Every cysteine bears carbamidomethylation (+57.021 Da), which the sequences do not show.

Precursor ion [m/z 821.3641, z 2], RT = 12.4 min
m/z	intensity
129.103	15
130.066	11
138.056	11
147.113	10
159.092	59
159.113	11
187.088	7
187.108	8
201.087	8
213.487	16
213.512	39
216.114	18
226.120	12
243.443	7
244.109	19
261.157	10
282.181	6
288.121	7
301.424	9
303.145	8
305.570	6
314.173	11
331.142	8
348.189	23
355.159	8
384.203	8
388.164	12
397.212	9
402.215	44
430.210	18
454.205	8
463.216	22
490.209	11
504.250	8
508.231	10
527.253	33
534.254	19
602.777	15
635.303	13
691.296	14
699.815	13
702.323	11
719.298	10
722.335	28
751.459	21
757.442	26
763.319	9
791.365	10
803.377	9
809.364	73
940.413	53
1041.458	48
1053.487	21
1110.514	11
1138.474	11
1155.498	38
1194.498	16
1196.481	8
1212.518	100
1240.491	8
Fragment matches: 147.113: y1; 261.157: y2; 348.189: y3; 463.216: y4; 534.254: y5; 635.303: y6; 722.335: y7; 809.364: y8; 940.413: y9; 1041.458: y10; 1155.498: y11; 1212.518: y12; 187.108: b2; 430.210: b4; 702.323: b7; 129.103: y1-H2O; 1138.474: y11-NH3; 691.296: y13-NH3++; 763.319: y15-NH3++; 226.120: b3-H2O; 159.113: a2; 402.215: a4; 216.114: internal GW-CO; 244.109: internal GW; 288.121: internal TAD; 331.142: internal SGW; 388.164: internal SGWG; 159.092: immonium W
Suggested sequence: VSGWGNTMSSTADSNK
Confidence: 99%
Matched intensity: 64%
Bonds covered: 13 of 15
Measured neutral mass: 1640.714 Da
Order taken from the database: V1-S2, G3-W4

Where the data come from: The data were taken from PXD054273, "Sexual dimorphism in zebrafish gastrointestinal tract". Organism: Danio rerio. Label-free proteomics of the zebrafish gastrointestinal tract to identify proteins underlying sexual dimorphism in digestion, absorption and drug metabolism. Recorded for this sample: material: gastrointestinal tract. The protease here was trypsin. The mass spectrometer used was Q Exactive HF, with HCD as the fragmentation method.